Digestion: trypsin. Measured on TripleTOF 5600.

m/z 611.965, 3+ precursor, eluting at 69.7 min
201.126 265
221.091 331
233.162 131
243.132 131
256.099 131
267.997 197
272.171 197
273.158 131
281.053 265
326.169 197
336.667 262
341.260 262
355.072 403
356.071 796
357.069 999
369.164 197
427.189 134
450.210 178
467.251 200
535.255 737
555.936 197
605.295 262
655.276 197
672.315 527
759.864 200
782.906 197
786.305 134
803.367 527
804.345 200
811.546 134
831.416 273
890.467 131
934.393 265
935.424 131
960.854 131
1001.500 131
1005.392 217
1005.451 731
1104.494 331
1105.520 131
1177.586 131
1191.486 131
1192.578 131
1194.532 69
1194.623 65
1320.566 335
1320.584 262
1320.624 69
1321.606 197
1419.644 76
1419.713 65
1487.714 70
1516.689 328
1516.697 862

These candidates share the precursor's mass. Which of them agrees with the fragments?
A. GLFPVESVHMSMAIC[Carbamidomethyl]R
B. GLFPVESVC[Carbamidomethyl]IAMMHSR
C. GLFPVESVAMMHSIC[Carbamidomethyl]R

The answer is GLFPVESVAMMHSIC[Carbamidomethyl]R, option C. Matched b and y ions: 5 for A, 5 for B and 9 for C.

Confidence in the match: almost certain
Peak labels: 326.169 (internal PVE); 336.667 (y5²⁺); 535.255 (y4); 672.315 (y5); 803.367 (y6); 934.393 (y7); 1005.451 (y8); 1104.494 (y9); 1320.584 (y11); 1419.644 (y12); 1516.697 (y13)